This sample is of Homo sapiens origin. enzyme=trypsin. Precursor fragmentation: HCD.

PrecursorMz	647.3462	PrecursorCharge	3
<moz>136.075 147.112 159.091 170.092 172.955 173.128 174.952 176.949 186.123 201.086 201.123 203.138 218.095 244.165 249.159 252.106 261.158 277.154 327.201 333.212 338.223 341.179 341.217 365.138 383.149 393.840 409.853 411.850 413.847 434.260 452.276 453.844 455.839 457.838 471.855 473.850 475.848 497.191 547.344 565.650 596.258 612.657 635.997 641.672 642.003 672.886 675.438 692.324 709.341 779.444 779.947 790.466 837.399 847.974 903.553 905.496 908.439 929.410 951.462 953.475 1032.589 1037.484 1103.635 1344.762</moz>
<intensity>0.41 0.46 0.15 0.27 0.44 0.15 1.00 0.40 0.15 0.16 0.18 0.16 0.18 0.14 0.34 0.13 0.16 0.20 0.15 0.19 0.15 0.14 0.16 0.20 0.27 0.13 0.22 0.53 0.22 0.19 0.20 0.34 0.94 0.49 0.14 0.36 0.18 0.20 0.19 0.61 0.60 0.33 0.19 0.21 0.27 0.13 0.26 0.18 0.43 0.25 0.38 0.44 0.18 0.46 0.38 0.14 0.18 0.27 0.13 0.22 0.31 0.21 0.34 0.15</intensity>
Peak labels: 147.112: y1 +K | 333.212: y3 +SV | 434.260: y4 +T | 547.344: y5 +L | 675.438: y6 +K | 338.223: y6++ | 790.466: y7 +D | 903.553: y8 +L | 452.276: y8++ | 1032.589: y9 +E | 1103.635: y10 +A | 1344.762: y12 +LQ | 672.886: y12++ | 779.444: y14++ +NV | 847.974: y15++ +H | 565.650: y15+++ | 383.149: b3 +NMH | 497.191: b4 +N | 596.258: b5 +V | 709.341: b6 +L | 837.399: b7 +Q | 908.439: b8 +A | 1037.484: b9 +E | 365.138: b3-H2O | 218.095: a2 | 641.672: precursor-NH3+++ | 327.201: internal NVL | 341.217: internal VLQ | 642.003: precursor-NH3+++ iso1 | 779.947: y14++ iso1
What it could be:
* NMHNVLQAELDKLTSVK | very high, 99%
Precursor mass error: -1.5 ppm | Protein's organism: Homo sapiens | Order not fixed by the main ion series: N1-M2, S15-V16